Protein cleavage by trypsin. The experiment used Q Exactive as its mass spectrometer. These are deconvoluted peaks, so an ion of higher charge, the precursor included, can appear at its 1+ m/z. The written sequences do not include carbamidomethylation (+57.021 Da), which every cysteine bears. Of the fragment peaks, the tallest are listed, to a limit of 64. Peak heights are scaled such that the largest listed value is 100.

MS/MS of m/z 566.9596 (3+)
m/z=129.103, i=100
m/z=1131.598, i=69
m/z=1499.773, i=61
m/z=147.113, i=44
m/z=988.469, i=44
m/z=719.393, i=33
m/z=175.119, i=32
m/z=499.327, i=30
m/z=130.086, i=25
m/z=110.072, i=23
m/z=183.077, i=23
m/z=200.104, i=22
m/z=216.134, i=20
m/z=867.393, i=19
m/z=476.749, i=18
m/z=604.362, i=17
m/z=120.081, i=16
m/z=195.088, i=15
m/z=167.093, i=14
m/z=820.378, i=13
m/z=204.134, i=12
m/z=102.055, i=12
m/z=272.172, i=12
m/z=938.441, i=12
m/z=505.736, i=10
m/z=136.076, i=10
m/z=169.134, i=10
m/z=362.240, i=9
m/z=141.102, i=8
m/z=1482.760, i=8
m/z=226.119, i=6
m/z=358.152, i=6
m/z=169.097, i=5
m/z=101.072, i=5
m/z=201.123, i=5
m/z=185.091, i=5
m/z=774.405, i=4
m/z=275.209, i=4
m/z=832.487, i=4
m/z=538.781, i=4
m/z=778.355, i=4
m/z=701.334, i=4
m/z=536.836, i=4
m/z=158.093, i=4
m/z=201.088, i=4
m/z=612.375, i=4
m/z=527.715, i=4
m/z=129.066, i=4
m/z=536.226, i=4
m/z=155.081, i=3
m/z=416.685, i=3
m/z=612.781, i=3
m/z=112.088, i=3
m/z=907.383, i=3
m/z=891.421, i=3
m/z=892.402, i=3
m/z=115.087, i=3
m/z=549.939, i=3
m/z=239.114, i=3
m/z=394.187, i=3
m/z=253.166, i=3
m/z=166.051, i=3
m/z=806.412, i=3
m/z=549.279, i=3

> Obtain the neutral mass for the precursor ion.
1697.857 Da, obtained as 3 × (m/z − 1.00728).

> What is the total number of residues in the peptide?
15 residues.

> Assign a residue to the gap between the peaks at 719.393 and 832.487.
The distance between the peaks is 113.094, which fits the residue mass of leucine or isoleucine (L/I), 113.084.

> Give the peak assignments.
147.113 -> y_1 | 275.209 -> y_2 | 362.240 -> y_3 | 604.362 -> y_5 | 719.393 -> y_6 | 832.487 -> y_7 | 538.781 -> y_9++ | 1499.773 -> y_13 | 200.104 -> b_2 | 394.187 -> b_4 | 867.393 -> b_8 | 612.781 -> b_11++ | 129.103 -> y_1-H2O | 130.086 -> y_1-NH3 | 1482.760 -> y_13-NH3 | 183.077 -> b_2-NH3 | 239.114 -> b_3-H2O | 101.072 -> imm(Q) | 102.055 -> imm(E) | 110.072 -> imm(H)

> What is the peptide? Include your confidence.
#1 AQGHTKEDIDELSKK (0.99)

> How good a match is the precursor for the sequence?
By calculation the m/z is 566.9601, which means an error of -0.9 ppm.